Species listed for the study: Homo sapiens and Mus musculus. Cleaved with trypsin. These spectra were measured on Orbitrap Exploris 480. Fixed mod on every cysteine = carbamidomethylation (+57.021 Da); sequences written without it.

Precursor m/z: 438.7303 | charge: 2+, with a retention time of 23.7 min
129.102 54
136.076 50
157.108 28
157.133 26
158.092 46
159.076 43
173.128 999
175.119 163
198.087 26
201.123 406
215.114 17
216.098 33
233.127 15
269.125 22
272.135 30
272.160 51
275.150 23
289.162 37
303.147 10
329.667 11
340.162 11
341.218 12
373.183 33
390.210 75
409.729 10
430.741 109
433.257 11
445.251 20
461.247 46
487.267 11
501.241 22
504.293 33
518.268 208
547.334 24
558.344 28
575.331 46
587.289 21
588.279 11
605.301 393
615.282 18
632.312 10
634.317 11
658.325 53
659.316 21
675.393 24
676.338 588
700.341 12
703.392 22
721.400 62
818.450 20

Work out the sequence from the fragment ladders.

At charge 2+, a precursor m/z of 438.7303 gives a neutral mass of 875.446 Da.

For the y series, read from the C-terminus and start from water plus a proton (19.018):
y1 175.119: +156.101 = R
y(n) 289.162: +114.043 = possibly N, or G + G
y(n) 390.210: +101.048 = T
y(n) 461.247: +71.037 = A
y(n) 518.268: +57.021 = G
y(n) 605.301: +87.033 = S
y(n) 676.338: +71.037 = A
Between the last y ion and the whole peptide (MH+): 200.12 = a mass that would fit L/I + S, or T + V

b series (read from the N-terminus; start 1.007, a proton):
b2 201.123: +200.116 = a mass that would fit L/I + S, or T + V
b3 272.160: +71.037 = A

These steps get as far as {200.116}ASGAT{114.043}R, leaving the gaps open.

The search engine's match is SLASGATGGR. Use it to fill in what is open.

200.116: SL, 200.116 by calculation
114.043: GG, 114.043 by calculation
Whole peptide: calculated 875.446 Da, measured 875.446.

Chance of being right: 99%
Fragment annotation: [(175.119, "y1"), (289.162, "y3"), (390.210, "y4"), (461.247, "y5"), (518.268, "y6"), (605.301, "y7"), (676.338, "y8"), (201.123, "b2"), (272.160, "b3"), (157.108, "y1-H2O"), (158.092, "y1-NH3"), (215.114, "y2-NH3"), (272.135, "y3-NH3"), (373.183, "y4-NH3"), (501.241, "y6-NH3"), (587.289, "y7-H2O"), (588.279, "y7-NH3"), (658.325, "y8-H2O"), (659.316, "y8-NH3"), (329.667, "y8-H2O 2+"), (173.128, "a2"), (159.076, "int AS"), (198.087, "int ASG-H2O"), (216.098, "int ASG")]